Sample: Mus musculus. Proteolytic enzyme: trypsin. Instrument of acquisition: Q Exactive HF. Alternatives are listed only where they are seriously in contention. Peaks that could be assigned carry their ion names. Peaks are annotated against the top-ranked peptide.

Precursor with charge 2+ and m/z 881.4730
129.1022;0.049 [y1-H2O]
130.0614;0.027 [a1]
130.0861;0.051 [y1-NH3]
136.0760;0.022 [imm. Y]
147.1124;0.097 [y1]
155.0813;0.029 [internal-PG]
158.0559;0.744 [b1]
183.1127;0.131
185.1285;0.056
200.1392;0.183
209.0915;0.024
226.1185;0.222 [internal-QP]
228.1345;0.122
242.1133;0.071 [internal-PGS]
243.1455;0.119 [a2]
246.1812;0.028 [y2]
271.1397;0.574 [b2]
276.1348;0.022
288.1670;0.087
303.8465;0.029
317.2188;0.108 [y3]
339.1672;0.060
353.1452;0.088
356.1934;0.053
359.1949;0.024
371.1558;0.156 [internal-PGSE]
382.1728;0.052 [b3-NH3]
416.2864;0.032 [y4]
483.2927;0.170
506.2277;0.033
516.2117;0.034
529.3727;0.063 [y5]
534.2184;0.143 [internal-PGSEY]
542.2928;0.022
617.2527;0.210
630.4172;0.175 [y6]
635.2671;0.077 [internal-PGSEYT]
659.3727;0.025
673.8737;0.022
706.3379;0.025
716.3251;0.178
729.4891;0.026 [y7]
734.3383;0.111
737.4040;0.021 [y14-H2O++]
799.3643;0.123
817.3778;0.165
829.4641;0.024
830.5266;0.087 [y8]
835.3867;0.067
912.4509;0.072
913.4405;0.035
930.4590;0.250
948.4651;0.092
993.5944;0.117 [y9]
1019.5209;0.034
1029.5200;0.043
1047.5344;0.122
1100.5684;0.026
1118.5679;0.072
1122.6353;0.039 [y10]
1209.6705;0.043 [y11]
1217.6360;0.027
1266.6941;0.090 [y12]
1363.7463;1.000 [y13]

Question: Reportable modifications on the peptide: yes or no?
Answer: Reportable modification: yes; carbamylation on the N-terminus.

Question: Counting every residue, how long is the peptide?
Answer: 16 residues in total.

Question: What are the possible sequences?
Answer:
- [Carbamyl]-NLQPGSEYTVTLVAVK	very likely